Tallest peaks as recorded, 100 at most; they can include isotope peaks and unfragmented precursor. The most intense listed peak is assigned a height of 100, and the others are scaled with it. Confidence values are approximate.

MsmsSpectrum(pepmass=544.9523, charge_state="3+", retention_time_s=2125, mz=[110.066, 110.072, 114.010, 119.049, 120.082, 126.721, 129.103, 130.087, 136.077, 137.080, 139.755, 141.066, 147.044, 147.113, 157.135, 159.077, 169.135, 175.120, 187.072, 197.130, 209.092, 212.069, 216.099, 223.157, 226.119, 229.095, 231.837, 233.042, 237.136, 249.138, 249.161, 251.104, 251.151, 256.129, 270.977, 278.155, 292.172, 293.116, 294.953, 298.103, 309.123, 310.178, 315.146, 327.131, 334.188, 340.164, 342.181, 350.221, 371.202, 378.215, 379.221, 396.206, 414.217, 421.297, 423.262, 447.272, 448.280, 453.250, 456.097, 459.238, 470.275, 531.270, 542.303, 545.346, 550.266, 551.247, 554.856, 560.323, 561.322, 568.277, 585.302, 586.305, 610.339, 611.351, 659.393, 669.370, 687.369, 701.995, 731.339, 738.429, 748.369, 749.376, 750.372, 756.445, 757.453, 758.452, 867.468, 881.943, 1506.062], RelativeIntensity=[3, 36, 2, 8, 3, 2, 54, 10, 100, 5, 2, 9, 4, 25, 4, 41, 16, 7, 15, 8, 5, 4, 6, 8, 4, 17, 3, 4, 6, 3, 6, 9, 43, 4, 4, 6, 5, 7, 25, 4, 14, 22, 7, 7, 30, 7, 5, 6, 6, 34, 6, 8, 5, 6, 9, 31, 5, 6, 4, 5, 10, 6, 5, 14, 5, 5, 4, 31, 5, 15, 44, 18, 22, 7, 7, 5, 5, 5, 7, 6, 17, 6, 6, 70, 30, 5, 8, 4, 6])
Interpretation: KNNIDYEPVHLYK, probability 0.99
Elemental formula: C75H113N19O22; Calculated monoisotopic mass: 1631.8308 Da; Explained intensity: 67%; Backbone bonds with an ion: 9 of 12; Protein match: 5'-nucleotidase domain-containing protein 3 (NT5DC3, Q86UY8); Location: 236-248; Taxon: Homo sapiens
Peaks accounted for:
y1: 147.113
y2: 310.178
y3: 423.262
y4: 560.323
y5: 659.393
y6: 756.445
b4: 470.275
b5: 585.302
b6: 748.369
y1-18: 129.103
y1-17: 130.087
b2-17: 226.119
b3-17: 340.164
b4-17: 453.250
b5-17: 568.277
b6-17: 731.339
internal PV-28: 169.135
internal PV: 197.130
internal HL-28: 223.157
internal NN: 229.095
internal VH: 237.136
internal HL: 251.151
internal YE: 293.116
internal PVH: 334.188
internal NNI: 342.181
internal VHL: 350.221
internal HLY: 414.217
internal PVHL: 447.272
internal PVHLY: 610.339
Imm-H: 110.072
Imm-Y: 136.077
Imm-Y+i: 137.080
internal PVHL+i: 448.280
y4+i: 561.322
b5+i: 586.305
b6+i: 749.376
y6+i: 757.453
y6+2i: 758.452

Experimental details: The biological source of the sample is Homo sapiens. Fragment ions were generated by HCD.